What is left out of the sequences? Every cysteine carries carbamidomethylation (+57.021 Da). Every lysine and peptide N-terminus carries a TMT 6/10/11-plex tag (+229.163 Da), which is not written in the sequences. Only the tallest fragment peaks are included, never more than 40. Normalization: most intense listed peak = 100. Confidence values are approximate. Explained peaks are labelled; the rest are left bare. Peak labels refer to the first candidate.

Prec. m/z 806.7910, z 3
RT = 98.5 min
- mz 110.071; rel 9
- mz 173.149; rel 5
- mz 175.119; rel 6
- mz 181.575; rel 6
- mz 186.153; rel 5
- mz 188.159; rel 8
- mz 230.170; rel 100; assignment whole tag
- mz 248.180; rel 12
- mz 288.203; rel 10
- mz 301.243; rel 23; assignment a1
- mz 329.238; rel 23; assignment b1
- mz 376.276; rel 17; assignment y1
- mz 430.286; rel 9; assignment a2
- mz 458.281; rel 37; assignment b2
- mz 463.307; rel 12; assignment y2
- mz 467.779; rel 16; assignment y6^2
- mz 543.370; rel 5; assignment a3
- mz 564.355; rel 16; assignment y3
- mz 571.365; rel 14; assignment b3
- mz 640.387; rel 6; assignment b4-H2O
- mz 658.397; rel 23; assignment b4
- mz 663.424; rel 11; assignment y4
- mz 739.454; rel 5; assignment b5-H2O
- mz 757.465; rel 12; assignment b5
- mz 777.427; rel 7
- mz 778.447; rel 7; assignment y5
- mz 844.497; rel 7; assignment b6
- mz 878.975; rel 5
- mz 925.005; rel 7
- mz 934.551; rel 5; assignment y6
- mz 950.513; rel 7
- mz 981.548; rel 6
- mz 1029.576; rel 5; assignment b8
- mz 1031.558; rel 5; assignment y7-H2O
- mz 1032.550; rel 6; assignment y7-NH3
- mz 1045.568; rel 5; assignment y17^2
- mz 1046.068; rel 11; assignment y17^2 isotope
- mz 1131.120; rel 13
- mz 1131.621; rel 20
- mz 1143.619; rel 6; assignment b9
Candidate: VELSVSGQNLLDRDVTSK
Probability correct: 99%
Alternative assignments: nothing close
Modified residues: only the fixed ones | Molecular formula: C98[13C]8H182N26[15N]2O35 | Precursor mass error: -0.8 ppm | Explained intensity: 75% | Bond coverage: 14 of 17 | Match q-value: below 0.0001 | Source protein: Copine-2 (Cpne2, P59108) | Observed mass: 2417.351 Da | Order not fixed by the main ion series: G7-Q8, L10-D12

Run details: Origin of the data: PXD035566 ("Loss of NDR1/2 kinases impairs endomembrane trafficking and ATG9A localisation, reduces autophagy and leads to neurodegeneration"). The specimen is from Mus musculus. Sample conditions: strain: C57BL/6J background; material: hippocampus; time: postnatal day 20; extract: total proteome (phospho-enrichment flow-through), high-pH reversed-phase fraction; tmt mix: 5 control and 5 Ndr1/2 double knockout hippocampi; fraction: high-pH fraction 4. Protein cleavage by trypsin. For these measurements the instrument was Orbitrap Eclipse and fragmentation was done by HCD.